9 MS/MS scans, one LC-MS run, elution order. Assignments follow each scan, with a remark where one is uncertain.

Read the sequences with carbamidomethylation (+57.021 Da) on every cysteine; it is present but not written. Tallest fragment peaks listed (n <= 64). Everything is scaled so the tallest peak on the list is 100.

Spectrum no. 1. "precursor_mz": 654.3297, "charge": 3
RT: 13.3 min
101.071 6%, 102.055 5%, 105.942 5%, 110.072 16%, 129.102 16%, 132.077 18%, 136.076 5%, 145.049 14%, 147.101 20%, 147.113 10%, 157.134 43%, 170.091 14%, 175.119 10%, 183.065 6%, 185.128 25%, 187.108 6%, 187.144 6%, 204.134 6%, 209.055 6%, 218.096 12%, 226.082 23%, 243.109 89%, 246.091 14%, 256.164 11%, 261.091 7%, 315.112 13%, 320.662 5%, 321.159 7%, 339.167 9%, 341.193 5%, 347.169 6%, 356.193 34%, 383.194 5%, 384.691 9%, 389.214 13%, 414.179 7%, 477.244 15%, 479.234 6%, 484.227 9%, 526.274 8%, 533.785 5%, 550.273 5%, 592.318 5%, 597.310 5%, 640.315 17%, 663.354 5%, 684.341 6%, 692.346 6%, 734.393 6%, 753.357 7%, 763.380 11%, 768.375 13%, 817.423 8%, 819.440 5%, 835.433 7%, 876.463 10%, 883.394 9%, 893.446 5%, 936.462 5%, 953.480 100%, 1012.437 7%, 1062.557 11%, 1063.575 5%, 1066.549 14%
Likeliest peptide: ALAAQHAATLEDGAGGHGAGGK selected as M+1
Assignment confidence: 99%
Not ruled out: -
Modifications: none; Explained intensity: 43%; Backbone bonds with an ion: 15 of 21; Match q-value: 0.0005; Organism: Chlamydomonas reinhardtii; Residues whose order the peaks leave open: A1-L2, A4-Q5, G13-A14, G18-G20
Peak assignments: 101.071 (Q immonium), 102.055 (E immonium), 110.072 (H immonium), 129.102 (y1-H2O), 147.113 (y1), 157.134 (a2), 185.128 (b2), 187.108 (y2-NH3), 204.134 (y2), 243.109 (int. GAGG), 256.164 (b3), 320.662 (y8++), 384.691 (y10++), 389.214 (y5), 526.274 (y6), 592.318 (b6), 640.315 (y8), 663.354 (b7), 734.393 (b8), 753.357 (y17++), 768.375 (y10), 817.423 (b9-H2O), 835.433 (b9), 883.394 (y11), 936.462 (y21-NH3++), 1012.437 (y12)

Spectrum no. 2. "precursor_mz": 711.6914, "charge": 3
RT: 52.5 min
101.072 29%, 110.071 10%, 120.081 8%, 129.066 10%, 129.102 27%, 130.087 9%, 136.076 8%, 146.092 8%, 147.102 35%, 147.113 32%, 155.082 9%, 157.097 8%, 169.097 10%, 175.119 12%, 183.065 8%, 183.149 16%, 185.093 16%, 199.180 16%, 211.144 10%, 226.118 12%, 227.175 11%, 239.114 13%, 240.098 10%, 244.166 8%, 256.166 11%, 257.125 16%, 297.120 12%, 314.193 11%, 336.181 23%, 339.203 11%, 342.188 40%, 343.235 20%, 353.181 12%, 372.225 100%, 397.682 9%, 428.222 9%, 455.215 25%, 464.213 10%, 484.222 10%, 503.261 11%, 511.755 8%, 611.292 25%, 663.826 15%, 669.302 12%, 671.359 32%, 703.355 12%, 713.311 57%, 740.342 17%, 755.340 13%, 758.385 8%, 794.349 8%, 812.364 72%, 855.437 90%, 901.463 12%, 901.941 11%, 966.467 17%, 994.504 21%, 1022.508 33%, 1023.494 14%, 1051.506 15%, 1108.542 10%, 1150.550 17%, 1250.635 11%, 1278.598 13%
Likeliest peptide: RGQPGDGSGPLQQPSPAMPGAK
Assignment confidence: 99%
Not ruled out: -
Modifications: none; Explained intensity: 67%; Backbone bonds with an ion: 13 of 21; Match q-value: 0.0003; Organism: Chlamydomonas reinhardtii; Peptide ends: one end was not made by the enzyme; Residues whose order the peaks leave open: R1-Q3, P4-D6, G7-S8, P16-A17, P19-A21
Peak assignments: 101.072 (Q immonium), 129.066 (int. GA), 129.102 (y1-H2O), 130.087 (y1-NH3), 147.113 (y1), 155.082 (int. PG), 157.097 (int. PS-CO), 169.097 (int. PA), 183.149 (int. PL-CO), 185.093 (int. PS), 211.144 (int. PL), 226.118 (int. QP), 257.125 (int. QQ), 314.193 (a3), 336.181 (y7++), 339.203 (int. PLQ), 342.188 (b3), 353.181 (int. PSPA), 372.225 (y4), 397.682 (b9-H2O++), 428.222 (y9++), 455.215 (b10++), 484.222 (int. PSPAM), 503.261 (y5), 511.755 (b11++), 611.292 (b6), 671.359 (y7), 755.340 (b8), 758.385 (y8), 794.349 (b9-H2O), 812.364 (b9), 855.437 (y9), 966.467 (y10-NH3), 994.504 (a11), 1022.508 (b11), 1150.550 (b12)

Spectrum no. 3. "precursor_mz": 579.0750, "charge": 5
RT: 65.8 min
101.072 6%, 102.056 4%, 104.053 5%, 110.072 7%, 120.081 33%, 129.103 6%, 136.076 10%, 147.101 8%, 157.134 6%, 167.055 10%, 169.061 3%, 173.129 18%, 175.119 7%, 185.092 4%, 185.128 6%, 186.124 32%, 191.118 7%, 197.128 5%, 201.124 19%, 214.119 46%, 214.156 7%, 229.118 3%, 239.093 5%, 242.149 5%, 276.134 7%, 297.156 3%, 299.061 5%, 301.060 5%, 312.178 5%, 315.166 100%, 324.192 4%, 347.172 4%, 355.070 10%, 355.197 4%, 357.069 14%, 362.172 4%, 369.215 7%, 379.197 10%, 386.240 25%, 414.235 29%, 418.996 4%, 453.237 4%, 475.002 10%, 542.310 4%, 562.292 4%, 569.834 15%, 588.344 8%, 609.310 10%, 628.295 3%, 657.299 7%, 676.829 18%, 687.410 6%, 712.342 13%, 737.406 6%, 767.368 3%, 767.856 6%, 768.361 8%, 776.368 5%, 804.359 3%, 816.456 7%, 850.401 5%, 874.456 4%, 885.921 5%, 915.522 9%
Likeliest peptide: ANGEMMTTTALAFQAPDEHHKPEHAR selected as M+1
Assignment confidence: 80%
Not ruled out: -
Peak assignments: 101.072 (Q immonium), 102.056 (E immonium), 104.053 (M immonium), 110.072 (H immonium), 120.081 (F immonium), 169.061 (b2-NH3), 175.119 (y1), 609.310 (y5), 628.295 (y10++), 676.829 (y11++), 712.342 (y12++), 737.406 (y6), 767.368 (y13-H2O++), 767.856 (y13-NH3++), 768.361 (y13-NH3++ isotope), 776.368 (y13++), 874.456 (y7)

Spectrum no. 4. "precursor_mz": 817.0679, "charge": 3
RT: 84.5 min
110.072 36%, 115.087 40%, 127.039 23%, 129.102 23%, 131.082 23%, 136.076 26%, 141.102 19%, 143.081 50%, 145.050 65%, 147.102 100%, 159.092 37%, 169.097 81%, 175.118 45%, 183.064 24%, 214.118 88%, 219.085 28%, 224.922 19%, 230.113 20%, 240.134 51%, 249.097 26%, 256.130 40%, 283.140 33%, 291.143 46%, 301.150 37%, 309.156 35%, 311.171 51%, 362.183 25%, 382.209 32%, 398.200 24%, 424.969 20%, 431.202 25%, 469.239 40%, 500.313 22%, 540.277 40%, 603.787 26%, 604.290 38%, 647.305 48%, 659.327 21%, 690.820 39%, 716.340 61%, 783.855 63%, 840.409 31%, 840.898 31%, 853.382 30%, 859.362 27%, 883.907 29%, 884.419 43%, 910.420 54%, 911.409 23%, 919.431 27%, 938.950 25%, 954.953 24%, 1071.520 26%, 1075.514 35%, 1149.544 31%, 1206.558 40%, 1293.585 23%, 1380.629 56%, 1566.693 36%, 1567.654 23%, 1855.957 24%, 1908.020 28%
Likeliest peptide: AAASPAAAASLWSSGPAAGHGGGGGGGAAR selected as M+1
Assignment confidence: 99%
Not ruled out: -
Modifications: none; Explained intensity: 63%; Backbone bonds with an ion: 18 of 29; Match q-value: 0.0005; Organism: Chlamydomonas reinhardtii; Residues whose order the peaks leave open: P16-A18, G19-H20, G22-A29
Peak assignments: 110.072 (H immonium), 115.087 (a2), 141.102 (int. PA-CO), 143.081 (b2), 159.092 (W immonium), 169.097 (int. PA), 175.118 (y1), 214.118 (b3), 230.113 (int. AAS), 240.134 (int. PAA), 256.130 (int. ASP), 283.140 (b4-H2O), 301.150 (b4), 311.171 (int. PAAA), 382.209 (int. PAAAA), 398.200 (b5), 469.239 (b6), 540.277 (b7), 603.787 (y16++), 604.290 (y16++ isotope), 647.305 (y17++), 659.327 (y9), 690.820 (y18++), 716.340 (y10), 783.855 (y19++), 840.409 (y20++), 883.907 (y21++), 910.420 (y12), 919.431 (y22++), 954.953 (y23++), 1149.544 (y15), 1206.558 (y16), 1293.585 (y17), 1380.629 (y18), 1566.693 (y19)

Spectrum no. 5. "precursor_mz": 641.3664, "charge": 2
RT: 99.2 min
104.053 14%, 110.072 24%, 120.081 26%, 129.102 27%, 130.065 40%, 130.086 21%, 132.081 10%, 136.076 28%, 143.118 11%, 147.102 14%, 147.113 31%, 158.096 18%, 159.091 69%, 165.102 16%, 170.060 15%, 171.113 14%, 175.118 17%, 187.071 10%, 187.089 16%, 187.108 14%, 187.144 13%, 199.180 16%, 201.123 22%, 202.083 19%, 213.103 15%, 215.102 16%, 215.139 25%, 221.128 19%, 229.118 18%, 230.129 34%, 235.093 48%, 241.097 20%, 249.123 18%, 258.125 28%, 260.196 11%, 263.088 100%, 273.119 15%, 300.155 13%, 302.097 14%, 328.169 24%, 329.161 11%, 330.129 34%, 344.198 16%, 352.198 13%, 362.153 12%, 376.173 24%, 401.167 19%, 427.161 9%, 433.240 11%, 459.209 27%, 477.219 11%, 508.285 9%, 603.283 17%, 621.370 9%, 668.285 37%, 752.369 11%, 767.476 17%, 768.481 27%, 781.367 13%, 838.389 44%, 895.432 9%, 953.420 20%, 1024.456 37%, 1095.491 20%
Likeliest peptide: VDDAIGHLSLLK selected as M+1
Assignment confidence: 75%
Not ruled out: -
Peak assignments: 110.072 (H immonium), 129.102 (y1-H2O), 130.086 (y1-NH3), 147.113 (y1), 187.108 (a2), 215.102 (b2), 260.196 (y2), 330.129 (b3), 401.167 (b4), 767.476 (y7), 768.481 (y7 isotope)

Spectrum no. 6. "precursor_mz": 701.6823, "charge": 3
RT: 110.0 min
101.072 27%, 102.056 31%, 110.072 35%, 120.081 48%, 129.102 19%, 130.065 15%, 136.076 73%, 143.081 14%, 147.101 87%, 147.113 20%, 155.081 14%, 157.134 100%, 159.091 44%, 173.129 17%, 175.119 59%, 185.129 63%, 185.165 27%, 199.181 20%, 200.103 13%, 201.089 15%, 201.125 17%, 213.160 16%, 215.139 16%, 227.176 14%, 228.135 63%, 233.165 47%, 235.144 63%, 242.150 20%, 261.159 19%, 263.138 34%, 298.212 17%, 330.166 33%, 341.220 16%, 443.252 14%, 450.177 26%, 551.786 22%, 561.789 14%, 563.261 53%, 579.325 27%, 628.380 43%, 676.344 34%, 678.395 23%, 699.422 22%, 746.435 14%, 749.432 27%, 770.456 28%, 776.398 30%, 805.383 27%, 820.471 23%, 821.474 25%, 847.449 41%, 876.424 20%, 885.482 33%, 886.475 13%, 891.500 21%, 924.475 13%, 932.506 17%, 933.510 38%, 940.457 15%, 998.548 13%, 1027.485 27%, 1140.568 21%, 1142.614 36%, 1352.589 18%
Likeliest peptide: AIILTTHSMEEAEILCDR selected as M+1
Assignment confidence: 99%
Not ruled out: -
Modifications: only the fixed ones; Explained intensity: 27%; Backbone bonds with an ion: 9 of 17; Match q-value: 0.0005; Organism: Chlamydomonas reinhardtii; Residues whose order the peaks leave open: A1-I2, L4-H7, S8-E11, C16-D17
Peak assignments: 102.056 (E immonium), 110.072 (H immonium), 157.134 (a2), 175.119 (y1), 185.129 (b2), 298.212 (b3), 330.166 (y5-NH3++), 450.177 (y3), 563.261 (y4), 676.344 (y5), 805.383 (y6), 876.424 (y7), 1352.589 (y11)

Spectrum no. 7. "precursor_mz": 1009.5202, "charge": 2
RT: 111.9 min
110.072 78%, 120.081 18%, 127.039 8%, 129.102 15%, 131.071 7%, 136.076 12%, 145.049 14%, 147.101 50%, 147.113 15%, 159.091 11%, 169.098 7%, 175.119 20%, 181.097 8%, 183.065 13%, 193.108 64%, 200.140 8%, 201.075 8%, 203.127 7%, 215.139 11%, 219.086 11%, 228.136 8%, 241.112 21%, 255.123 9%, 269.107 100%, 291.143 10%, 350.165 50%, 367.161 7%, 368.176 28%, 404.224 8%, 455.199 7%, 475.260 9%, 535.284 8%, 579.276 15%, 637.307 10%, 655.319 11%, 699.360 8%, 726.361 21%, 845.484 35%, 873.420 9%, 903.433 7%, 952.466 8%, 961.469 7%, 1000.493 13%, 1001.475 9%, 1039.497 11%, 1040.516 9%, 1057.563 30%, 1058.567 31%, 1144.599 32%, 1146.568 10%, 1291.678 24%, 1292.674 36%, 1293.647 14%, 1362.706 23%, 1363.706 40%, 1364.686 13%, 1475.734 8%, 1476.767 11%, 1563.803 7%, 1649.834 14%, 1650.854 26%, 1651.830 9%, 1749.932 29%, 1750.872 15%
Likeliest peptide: HMVSSLAFSPDGSLLATAGR selected as M+1
Assignment confidence: 99%
Not ruled out: -
Modifications: none; Explained intensity: 57%; Backbone bonds with an ion: 11 of 19; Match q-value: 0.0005; Organism: Chlamydomonas reinhardtii; Residues whose order the peaks leave open: H1-M2, S5-L6, P10-D11, G12-L15, T17-G19
Peak assignments: 110.072 (H immonium), 120.081 (F immonium), 175.119 (y1), 241.112 (a2), 269.107 (b2), 350.165 (b3-H2O), 368.176 (b3), 404.224 (y4), 455.199 (b4), 475.260 (y5), 637.307 (b6-H2O), 655.319 (b6), 726.361 (b7), 845.484 (y9), 873.420 (b8), 1000.493 (precursor-NH3++), 1039.497 (b10-H2O), 1057.563 (y11), 1058.567 (y11 isotope), 1144.599 (y12), 1291.678 (y13), 1292.674 (y13 isotope), 1362.706 (y14), 1363.706 (y14 isotope), 1649.834 (y17)

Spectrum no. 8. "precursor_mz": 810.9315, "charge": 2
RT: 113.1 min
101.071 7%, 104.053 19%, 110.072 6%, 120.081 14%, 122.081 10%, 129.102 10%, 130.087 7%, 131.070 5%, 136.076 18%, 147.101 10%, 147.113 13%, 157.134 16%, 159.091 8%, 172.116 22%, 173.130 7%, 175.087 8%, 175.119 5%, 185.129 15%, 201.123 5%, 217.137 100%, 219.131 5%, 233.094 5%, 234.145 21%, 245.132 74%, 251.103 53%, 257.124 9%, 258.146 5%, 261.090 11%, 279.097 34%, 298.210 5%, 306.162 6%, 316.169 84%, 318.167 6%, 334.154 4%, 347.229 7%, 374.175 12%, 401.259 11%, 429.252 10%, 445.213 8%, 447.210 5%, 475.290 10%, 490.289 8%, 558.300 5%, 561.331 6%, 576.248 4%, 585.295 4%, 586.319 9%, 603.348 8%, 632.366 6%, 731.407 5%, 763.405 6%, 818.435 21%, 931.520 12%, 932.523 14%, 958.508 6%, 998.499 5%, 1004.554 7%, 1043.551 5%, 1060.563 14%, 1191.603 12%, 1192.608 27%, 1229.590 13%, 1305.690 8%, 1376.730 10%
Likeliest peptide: MIAIMELSQQQLSK selected as M+1
Assignment confidence: 99%
Not ruled out: -
Modifications: none; Explained intensity: 65%; Backbone bonds with an ion: 12 of 13; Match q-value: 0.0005; Organism: Chlamydomonas reinhardtii; Residues whose order the peaks leave open: M1-I2
Peak assignments: 101.071 (Q immonium), 104.053 (M immonium), 129.102 (y1-H2O), 130.087 (y1-NH3), 147.113 (y1), 157.134 (int. IA-CO), 173.130 (int. LS-CO), 185.129 (int. IA), 201.123 (int. LS), 217.137 (a2), 233.094 (int. ME-CO), 234.145 (y2), 245.132 (b2), 257.124 (int. QQ), 261.090 (int. ME), 298.210 (int. IAI), 316.169 (b3), 347.229 (y3), 374.175 (int. IME), 401.259 (a4), 429.252 (b4), 445.213 (int. AIME), 475.290 (y4), 586.319 (y5-NH3), 603.348 (y5), 731.407 (y6), 818.435 (y7), 931.520 (y8), 932.523 (y8 isotope), 1060.563 (y9), 1191.603 (y10), 1192.608 (y10 isotope)

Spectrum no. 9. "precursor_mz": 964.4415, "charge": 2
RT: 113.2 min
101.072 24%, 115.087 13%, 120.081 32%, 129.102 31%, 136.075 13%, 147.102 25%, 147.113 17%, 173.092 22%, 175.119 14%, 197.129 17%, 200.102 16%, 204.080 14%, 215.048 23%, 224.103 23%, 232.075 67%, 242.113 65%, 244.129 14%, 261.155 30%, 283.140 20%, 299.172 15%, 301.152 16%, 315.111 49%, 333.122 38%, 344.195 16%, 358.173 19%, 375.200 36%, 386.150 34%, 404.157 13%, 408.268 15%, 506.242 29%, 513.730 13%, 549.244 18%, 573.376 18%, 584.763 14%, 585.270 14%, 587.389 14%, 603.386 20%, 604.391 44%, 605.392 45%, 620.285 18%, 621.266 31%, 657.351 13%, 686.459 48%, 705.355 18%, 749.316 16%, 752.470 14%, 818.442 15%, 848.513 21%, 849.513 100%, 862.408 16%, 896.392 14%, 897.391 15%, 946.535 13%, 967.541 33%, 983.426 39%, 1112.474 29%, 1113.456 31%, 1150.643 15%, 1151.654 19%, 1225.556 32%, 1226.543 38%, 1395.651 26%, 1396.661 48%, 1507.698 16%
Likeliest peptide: ACTAQGLLESFQDMNNK selected as M+1
Assignment confidence: 99%
Not ruled out: -
Modifications: only the fixed ones; Explained intensity: 46%; Backbone bonds with an ion: 14 of 16; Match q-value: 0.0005; Organism: Chlamydomonas reinhardtii; Residues whose order the peaks leave open: A1-C2, G6-L7
Peak assignments: 101.072 (Q immonium), 120.081 (F immonium), 129.102 (y1-H2O), 147.113 (y1), 204.080 (a2), 232.075 (b2), 244.129 (y2-NH3), 261.155 (y2), 283.140 (int. TAQ-H2O), 299.172 (int. QGL), 301.152 (int. TAQ), 315.111 (b3-H2O), 333.122 (b3), 358.173 (y3-NH3), 375.200 (y3), 386.150 (b4-H2O), 404.157 (b4), 506.242 (y4), 621.266 (y5), 749.316 (y6), 896.392 (y7), 897.391 (y7 isotope), 983.426 (y8), 1112.474 (y9), 1225.556 (y10), 1395.651 (y12), 1396.661 (y12 isotope)

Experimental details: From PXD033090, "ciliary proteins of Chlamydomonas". Derived from Chlamydomonas reinhardtii. Sample details: strain: 21gr (CC-1690, mt+); genotype: wild type; material: cilia. enzyme=trypsin. The peptide ions were fragmented by HCD; the mass spectrometer was Q Exactive HF.